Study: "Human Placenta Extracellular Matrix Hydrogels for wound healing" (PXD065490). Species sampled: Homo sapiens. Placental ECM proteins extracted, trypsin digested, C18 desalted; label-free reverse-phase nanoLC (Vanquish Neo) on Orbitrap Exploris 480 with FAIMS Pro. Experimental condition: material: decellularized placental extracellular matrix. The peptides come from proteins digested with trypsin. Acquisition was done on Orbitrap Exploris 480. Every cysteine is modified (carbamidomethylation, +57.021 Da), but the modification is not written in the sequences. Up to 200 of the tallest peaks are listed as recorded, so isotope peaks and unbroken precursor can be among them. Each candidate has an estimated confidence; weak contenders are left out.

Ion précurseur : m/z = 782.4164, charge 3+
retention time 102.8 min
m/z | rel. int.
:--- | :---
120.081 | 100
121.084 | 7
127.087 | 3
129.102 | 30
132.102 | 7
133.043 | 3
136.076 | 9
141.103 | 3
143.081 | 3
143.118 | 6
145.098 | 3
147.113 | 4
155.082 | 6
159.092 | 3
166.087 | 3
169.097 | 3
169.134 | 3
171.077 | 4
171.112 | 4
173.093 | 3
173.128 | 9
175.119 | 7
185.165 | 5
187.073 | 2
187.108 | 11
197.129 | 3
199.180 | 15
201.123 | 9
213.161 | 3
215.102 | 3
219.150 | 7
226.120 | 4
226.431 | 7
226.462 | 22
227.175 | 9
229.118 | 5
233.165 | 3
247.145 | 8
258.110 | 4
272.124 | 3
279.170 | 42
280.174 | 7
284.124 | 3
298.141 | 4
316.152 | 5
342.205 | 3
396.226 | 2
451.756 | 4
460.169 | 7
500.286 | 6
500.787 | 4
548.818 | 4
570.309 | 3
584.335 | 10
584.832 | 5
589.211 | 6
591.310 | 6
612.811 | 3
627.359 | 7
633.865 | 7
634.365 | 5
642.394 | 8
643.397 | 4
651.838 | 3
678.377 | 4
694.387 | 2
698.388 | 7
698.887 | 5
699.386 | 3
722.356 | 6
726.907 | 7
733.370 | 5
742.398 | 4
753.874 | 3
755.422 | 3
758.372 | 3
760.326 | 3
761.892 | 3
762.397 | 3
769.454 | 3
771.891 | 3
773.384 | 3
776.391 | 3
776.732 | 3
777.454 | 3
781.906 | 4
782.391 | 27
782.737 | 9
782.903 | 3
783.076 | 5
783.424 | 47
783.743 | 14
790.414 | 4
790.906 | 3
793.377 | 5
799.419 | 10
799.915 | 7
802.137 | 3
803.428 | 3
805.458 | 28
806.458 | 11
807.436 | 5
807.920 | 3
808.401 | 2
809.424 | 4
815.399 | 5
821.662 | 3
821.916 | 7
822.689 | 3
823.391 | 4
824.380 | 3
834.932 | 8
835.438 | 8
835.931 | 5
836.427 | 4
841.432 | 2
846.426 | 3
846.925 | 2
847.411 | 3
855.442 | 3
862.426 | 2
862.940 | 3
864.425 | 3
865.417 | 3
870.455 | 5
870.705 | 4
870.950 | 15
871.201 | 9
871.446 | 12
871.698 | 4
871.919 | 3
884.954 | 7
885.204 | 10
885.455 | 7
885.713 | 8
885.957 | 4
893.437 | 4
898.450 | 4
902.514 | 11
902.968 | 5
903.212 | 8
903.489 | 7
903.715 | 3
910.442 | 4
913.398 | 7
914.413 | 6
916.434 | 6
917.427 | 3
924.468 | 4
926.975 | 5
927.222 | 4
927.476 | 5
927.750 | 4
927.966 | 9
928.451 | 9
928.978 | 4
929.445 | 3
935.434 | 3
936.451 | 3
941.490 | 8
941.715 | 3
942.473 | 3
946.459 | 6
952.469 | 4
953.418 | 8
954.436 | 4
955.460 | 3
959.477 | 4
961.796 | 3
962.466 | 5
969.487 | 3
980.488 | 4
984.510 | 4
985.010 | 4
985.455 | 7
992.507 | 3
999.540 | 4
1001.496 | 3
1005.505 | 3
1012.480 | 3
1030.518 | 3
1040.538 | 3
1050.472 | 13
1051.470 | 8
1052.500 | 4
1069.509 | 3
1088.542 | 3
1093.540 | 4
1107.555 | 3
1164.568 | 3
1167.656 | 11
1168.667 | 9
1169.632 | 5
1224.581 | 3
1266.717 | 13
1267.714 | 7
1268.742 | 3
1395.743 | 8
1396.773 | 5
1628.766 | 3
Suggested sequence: LLASTRYPPPAVESDAADIVFL (secure, 99%)
Modifications: none | Elemental formula: C108H169N25O33 | Calculated monoisotopic mass: 2344.2315 Da | Error: -1.7 ppm | Explained intensity: 39% | Protein's organism: Homo sapiens | Cleavage: one end was not made by the enzyme
Ions assigned:
132.102  y1 +L
279.170  y2 +F
227.175  b2 +LL
642.394  b6
805.458  b7 +Y
902.514  b8 +P
451.756  b8 2+
500.286  b9 2+ +P
548.818  b10 2+ +P
1167.656  b11 +A
584.335  b11 2+
1266.717  b12 +V
633.865  b12 2+
698.388  b13 2+ +E
799.419  b15 2+ +SD
834.932  b16 2+ +A
870.455  b17 2+ +A
927.966  b18 2+ +D
984.510  b19 2+ +I
790.414  b15-H2O 2+
790.906  b15-NH3 2+
199.180  a2
141.103  internal-PA-CO
143.081  internal-AA
143.118  internal-AV-CO
169.097  internal-PA
171.112  internal-AV
185.165  internal-IV-CO
187.073  internal-DA
201.123  internal-VE-CO
213.161  internal-IV
219.150  internal-VF-CO
229.118  internal-VE
247.145  internal-VF
258.110  internal-DAA
298.141  internal-VES-H2O
316.152  internal-VES
120.081  imm(F)
136.076  imm(Y)
121.084  imm(F) M+1
280.174  y2 M+1
500.787  b9 2+ M+1
584.832  b11 2+ M+1
634.365  b12 2+ M+1
643.397  b6 M+1
698.887  b13 2+ M+1
699.386  b13 2+ M+2
799.915  b15 2+ M+1
806.458  b7 M+1
835.438  b16 2+ M+1
985.010  b19 2+ M+1
1168.667  b11 M+1
1267.714  b12 M+1